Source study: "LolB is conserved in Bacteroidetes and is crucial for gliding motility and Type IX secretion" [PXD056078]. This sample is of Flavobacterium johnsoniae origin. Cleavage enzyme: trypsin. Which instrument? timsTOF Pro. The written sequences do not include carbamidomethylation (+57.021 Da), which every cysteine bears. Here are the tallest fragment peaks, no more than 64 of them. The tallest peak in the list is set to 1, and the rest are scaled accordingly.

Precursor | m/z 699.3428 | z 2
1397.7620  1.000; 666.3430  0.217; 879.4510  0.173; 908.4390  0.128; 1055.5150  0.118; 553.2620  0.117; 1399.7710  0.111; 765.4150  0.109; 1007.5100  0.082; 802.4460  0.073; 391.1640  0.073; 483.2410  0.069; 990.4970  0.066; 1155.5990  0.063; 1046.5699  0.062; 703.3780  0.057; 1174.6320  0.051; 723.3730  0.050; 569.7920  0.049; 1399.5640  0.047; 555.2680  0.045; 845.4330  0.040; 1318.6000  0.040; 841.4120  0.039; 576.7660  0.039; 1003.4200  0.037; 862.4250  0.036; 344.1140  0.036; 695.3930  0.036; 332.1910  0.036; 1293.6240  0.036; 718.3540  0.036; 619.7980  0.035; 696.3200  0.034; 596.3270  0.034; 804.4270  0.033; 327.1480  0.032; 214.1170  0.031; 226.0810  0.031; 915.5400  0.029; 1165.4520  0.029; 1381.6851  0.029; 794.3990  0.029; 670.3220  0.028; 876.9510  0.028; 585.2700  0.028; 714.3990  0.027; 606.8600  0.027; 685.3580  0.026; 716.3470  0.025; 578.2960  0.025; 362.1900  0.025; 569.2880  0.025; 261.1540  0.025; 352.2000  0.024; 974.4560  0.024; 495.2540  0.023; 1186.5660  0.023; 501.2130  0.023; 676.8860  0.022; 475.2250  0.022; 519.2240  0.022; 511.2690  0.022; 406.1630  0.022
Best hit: NEFQNVLDQYK
How sure: 0.99
Mods: none | Chemical formula: C62H92N16O21 | Precursor error: +6.3 ppm | Share of listed intensity explained: 25% | Cleavages seen: 5 of 10 | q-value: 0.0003 | From protein: GMP synthase [glutamine-hydrolyzing] (guaA, A5FHB4) | Position in protein: 254-264 | Taxon: Flavobacterium johnsoniae | Measured neutral mass: 1396.671 Da | Residues whose order the peaks leave open: N1-F3, D8-K11
Ions assigned: 226.0810 (b2-18), 391.1640 (b3), 495.2540 (y8-18^2), 501.2130 (b4-18), 519.2240 (b4), 553.2620 (y4), 569.2880 (y9-17^2), 666.3430 (y5), 765.4150 (y6), 862.4250 (y7-17), 879.4510 (y7), 990.4970 (y8-17), 1007.5100 (y8)